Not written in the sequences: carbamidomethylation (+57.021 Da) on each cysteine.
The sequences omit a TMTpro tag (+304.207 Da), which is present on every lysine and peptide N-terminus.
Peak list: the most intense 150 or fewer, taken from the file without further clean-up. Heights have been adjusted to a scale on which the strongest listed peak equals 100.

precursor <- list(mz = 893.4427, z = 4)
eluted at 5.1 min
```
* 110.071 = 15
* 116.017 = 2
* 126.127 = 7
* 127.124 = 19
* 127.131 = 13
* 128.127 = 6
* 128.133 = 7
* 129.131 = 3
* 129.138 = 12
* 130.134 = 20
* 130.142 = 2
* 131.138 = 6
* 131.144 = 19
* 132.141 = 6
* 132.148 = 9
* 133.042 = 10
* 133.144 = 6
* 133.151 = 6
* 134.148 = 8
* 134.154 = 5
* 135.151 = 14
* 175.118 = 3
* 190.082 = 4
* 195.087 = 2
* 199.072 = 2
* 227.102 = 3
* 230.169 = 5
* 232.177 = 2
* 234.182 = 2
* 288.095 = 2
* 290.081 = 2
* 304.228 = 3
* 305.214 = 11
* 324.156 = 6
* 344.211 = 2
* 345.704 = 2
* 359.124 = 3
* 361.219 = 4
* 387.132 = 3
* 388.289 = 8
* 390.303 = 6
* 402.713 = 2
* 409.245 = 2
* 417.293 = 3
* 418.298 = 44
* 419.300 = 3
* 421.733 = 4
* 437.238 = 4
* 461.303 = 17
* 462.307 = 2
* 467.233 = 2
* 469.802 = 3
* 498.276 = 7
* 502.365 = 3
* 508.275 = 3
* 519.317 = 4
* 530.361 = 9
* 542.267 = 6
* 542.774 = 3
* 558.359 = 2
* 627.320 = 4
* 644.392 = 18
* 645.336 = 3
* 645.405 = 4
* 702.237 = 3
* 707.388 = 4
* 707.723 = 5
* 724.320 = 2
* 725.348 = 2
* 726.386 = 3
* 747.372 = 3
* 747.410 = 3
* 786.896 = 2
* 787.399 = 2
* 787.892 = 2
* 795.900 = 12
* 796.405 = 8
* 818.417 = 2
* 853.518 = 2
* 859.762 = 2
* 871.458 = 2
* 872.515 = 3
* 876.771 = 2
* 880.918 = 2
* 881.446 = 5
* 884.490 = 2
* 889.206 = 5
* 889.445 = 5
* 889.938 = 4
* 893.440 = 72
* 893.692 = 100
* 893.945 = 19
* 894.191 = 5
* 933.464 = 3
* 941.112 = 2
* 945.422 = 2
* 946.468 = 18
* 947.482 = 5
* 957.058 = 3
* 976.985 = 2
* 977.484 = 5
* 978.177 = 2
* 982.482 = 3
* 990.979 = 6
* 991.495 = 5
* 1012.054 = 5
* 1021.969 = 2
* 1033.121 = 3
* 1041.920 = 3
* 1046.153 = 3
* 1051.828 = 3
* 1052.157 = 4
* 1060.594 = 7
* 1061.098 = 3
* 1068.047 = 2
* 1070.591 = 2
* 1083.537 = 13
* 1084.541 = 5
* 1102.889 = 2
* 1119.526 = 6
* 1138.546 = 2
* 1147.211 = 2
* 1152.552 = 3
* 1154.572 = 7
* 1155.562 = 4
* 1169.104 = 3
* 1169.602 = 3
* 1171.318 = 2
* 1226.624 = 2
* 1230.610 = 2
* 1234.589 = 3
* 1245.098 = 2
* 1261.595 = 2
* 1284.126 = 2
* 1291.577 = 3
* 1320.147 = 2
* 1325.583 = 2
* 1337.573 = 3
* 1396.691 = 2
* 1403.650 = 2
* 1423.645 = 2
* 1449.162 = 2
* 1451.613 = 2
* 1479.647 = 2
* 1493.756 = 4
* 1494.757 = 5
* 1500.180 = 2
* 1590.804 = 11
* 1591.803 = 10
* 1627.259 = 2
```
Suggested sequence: LPECEADDGCPKPPEIAHGYVEHSVR
Confidence: confident, 99%
Mass error: -3.1 ppm
Bond coverage: 22 of 25
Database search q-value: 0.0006
Protein match: Haptoglobin (HP, P00738)
Residues: 83-108
Observed mass: 3569.742 Da
Order taken from the database: P2-E3, C4-E5, S24-V25
Annotated peaks:
110.071 imm. H
126.127 tag reporter
127.124 tag reporter
127.131 tag reporter
128.127 tag reporter
128.133 tag reporter
129.131 tag reporter
129.138 tag reporter
130.134 tag reporter
130.142 tag reporter
131.138 tag reporter
131.144 tag reporter
132.141 tag reporter
132.148 tag reporter
133.042 imm. C(cam)
133.144 tag reporter
133.151 tag reporter
134.148 tag reporter
134.154 tag reporter
135.151 tag reporter
175.118 y1
195.087 internal HG
227.102 internal PE
290.081 internal EC
305.214 tag ion
324.156 internal PPE
361.219 y3
387.132 internal PEC
390.303 a1
418.298 b1
419.300 b1 13C
437.238 internal PPEI
498.276 y4
502.365 internal PK-CO
508.275 internal PPEIA
530.361 internal PK
542.267 y9 2+
542.774 y9 2+ 13C
627.320 y5
644.392 b3
645.336 internal PPEIAH
702.237 internal PECEAD
707.388 y16 3+
707.723 y16 3+ 13C
726.386 y6
747.372 y13 2+
747.410 internal GCPK
786.896 y14-H2O 2+
787.399 y14-NH3 2+
795.900 y14 2+
796.405 y14 2+ 13C
889.445 y7
893.440 precursor 4+
893.692 precursor 4+ 13C
893.945 precursor 4+ 13C2
894.191 precursor 4+ 13C3
933.464 b5
946.468 y8
982.482 b12-NH3 2+
990.979 b12 2+
1012.054 y15 2+
1051.828 y25 3+
1052.157 y25 3+ 13C
1083.537 y9
1084.541 y9 13C
1119.526 b7
1152.552 b15 2+
1154.572 y10
1169.104 y18 2+
1169.602 y18 2+ 13C
1226.624 y19 2+
1284.126 y20 2+
1291.577 b9
1396.691 y12
1451.613 b10
1493.756 y13
1494.757 y13 13C
1590.804 y14
1591.803 y14 13C

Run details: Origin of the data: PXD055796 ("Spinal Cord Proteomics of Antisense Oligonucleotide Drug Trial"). Sample: Homo sapiens. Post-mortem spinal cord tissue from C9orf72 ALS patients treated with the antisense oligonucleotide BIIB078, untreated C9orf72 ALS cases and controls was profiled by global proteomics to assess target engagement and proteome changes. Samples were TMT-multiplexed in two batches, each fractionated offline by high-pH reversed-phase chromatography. Experimental condition: run type: fraction series; material: spinal cord tissue; extract: high-pH reversed-phase peptide fraction; fraction: 55. The peptides come from proteins digested with trypsin. Data were collected with HCD fragmentation on Orbitrap Astral.